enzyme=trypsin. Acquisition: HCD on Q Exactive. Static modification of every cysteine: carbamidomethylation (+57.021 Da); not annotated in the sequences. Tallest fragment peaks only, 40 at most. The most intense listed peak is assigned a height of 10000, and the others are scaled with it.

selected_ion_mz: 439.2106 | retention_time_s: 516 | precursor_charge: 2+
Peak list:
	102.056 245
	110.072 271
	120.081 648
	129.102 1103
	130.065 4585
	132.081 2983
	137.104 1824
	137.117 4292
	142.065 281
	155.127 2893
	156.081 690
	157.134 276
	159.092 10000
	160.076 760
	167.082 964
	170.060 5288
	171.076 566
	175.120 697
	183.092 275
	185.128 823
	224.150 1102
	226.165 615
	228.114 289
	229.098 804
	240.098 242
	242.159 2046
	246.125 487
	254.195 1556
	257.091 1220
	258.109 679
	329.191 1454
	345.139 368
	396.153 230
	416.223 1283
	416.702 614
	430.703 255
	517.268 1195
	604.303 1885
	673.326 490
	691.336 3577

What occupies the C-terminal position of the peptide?
K, lysine.

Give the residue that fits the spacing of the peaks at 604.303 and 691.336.
gap=87.033; residue=serine (S); residue mass=87.032

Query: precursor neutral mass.
876.407 Da [(m/z − 1.00728) × 2].

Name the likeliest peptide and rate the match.
WSSTSSSK[+8.0142] (99%)

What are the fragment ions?
mz,ion
159.092,immonium W
137.117,y1-H2O
691.336,y7
155.127,y1
242.159,y2
604.303,y6
329.191,y3
416.223,y4
517.268,y5
224.150,y2-H2O
673.326,y7-H2O
246.125,a2

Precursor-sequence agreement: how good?
Using the theoretical m/z of 439.2107, one obtains an error of -0.2 ppm.

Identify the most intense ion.
The peak at m/z 159.092 is assigned to immonium W, which represents the immonium ion of tryptophan.

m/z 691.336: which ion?
That peak, m/z 691.336, is y7: the last 7 residues (SSTSSSK), charge 1+.